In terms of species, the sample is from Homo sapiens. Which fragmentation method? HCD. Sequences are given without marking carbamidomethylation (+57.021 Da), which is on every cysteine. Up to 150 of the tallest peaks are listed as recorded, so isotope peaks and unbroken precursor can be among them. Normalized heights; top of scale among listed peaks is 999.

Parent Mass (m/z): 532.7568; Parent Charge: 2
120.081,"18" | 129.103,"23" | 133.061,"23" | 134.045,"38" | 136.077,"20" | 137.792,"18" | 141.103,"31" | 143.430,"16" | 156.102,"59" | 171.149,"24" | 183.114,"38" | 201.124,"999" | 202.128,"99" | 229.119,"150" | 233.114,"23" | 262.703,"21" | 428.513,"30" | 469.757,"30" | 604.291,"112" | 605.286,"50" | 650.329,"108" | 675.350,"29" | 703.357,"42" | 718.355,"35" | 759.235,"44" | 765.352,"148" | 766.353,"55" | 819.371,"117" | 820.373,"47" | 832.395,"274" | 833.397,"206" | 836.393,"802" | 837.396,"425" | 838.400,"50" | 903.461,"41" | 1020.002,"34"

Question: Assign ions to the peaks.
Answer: 120.081 immonium F | 134.045 y1 | 201.124 a2 | 202.128 a2 iso1 | 229.119 b2 | 233.114 y2 | 650.329 y5 | 718.355 b6 | 765.352 y6 | 766.353 y6 iso1 | 819.371 y7-NH3 | 820.373 y7-NH3 iso1 | 832.395 b7 | 833.397 b7 iso1 | 836.393 y7 | 837.396 y7 iso1 | 838.400 y7 iso2

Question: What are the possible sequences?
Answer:
* DIADRFNVD [0.99]

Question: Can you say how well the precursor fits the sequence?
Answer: Since the calculated m/z is 532.7540, the error works out to +5.3 ppm.

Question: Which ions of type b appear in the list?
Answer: b2, b6 and b7.

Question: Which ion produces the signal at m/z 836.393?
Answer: The ion y7 accounts for m/z 836.393: the last 7 residues (ADRFNVD), charge 1+.